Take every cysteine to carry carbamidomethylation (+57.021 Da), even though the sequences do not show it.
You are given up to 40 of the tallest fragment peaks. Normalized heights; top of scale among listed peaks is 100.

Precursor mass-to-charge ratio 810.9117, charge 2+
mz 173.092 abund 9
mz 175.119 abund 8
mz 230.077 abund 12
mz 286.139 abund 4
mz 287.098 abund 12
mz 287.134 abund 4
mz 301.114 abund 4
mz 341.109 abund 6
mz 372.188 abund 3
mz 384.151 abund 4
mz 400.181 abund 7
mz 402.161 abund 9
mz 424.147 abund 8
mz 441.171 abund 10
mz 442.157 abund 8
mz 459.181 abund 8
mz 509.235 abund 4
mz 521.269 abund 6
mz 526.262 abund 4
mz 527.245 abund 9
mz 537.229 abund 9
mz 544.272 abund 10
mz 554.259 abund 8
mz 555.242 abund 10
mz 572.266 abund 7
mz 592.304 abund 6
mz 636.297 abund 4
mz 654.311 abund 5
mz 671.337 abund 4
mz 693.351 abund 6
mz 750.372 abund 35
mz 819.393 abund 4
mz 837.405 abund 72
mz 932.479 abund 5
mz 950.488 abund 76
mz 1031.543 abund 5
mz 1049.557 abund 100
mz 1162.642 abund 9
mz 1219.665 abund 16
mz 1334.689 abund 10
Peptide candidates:
1) TANDGIVLSGTASSTAR | 99%
Mods: none; Elemental formula: C65H113N21O27; Calculated monoisotopic mass: 1619.8115 Da; Cleavages seen: 12 of 16; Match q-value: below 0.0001; Neutral mass: 1619.809 Da; Residues the ladder does not order: T1-A2, S13-A16
Annotation:
175.119 → y1 +R
521.269 → y5
592.304 → y6 +A
693.351 → y7 +T
750.372 → y8 +G
837.405 → y9 +S
950.488 → y10 +L
1049.557 → y11 +V
1162.642 → y12 +I
1219.665 → y13 +G
1334.689 → y14 +D
173.092 → b2 +TA
287.134 → b3 +N
402.161 → b4 +D
459.181 → b5 +G
572.266 → b6 +I
671.337 → b7 +V
819.393 → y9-H2O
932.479 → y10-H2O
1031.543 → y11-H2O
384.151 → b4-H2O
441.171 → b5-H2O
442.157 → b5-NH3
554.259 → b6-H2O
555.242 → b6-NH3
654.311 → b7-NH3
544.272 → a6
230.077 → internal ND
286.139 → internal DGI
287.098 → internal NDG
301.114 → internal AND
400.181 → internal NDGI

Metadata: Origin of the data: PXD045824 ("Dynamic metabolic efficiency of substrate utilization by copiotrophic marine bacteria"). The study's record names Alteromonas macleodii and Ruegeria pomeroyi DSS-3. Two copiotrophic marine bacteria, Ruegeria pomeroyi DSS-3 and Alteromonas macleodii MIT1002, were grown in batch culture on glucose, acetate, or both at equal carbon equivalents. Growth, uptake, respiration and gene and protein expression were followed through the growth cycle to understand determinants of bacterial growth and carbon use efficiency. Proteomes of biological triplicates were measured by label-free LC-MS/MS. Protein cleavage by trypsin. Run on Orbitrap Fusion.